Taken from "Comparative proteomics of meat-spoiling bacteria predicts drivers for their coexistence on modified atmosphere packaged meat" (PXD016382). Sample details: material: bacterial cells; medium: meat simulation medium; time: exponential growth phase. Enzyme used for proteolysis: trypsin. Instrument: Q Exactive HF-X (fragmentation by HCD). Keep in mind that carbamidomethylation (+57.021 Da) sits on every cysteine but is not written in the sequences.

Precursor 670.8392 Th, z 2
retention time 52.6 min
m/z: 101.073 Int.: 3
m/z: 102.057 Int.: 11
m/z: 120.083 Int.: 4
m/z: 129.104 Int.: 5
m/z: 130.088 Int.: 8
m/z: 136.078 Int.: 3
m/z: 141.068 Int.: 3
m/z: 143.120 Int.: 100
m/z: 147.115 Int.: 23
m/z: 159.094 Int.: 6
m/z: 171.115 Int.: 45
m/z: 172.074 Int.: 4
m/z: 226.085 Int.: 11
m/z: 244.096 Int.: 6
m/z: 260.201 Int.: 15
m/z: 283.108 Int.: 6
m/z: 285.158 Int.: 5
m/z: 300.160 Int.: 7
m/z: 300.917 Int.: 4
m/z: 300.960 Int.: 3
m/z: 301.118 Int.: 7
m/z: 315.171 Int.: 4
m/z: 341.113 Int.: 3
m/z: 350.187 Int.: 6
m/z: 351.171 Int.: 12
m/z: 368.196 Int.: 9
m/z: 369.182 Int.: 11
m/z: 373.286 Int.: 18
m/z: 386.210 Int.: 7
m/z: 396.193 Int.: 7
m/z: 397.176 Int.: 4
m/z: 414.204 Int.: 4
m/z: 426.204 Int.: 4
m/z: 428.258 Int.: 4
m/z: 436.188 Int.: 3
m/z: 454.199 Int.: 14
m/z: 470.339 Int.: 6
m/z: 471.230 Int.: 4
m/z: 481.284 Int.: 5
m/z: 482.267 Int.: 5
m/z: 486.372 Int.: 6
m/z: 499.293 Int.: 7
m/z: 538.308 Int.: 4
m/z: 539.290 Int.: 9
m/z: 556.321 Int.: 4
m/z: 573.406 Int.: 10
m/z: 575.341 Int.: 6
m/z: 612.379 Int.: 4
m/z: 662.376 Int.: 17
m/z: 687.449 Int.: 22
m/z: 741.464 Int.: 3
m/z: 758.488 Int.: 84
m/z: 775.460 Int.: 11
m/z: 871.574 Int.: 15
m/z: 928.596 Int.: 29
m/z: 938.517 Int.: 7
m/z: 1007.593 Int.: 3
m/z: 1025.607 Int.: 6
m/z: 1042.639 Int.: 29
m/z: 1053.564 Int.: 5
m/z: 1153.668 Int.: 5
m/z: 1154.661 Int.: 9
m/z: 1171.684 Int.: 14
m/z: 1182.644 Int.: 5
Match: GTEDYISGVLMR (90%)
Calculated monoisotopic mass: 1339.6442 Da | Share of listed intensity explained: 6% | Bonds covered: 4 of 11 | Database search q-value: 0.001 | From protein: Protein translocase subunit SecY (secY, A0AAW8RD64) | Stretches of unproven order: G1-D4, G8-R12
Assigned peaks: y5 (575.341); y6 (662.376); y7 (775.460); y8 (938.517); b2-H2O (141.068); Y immonium (136.078)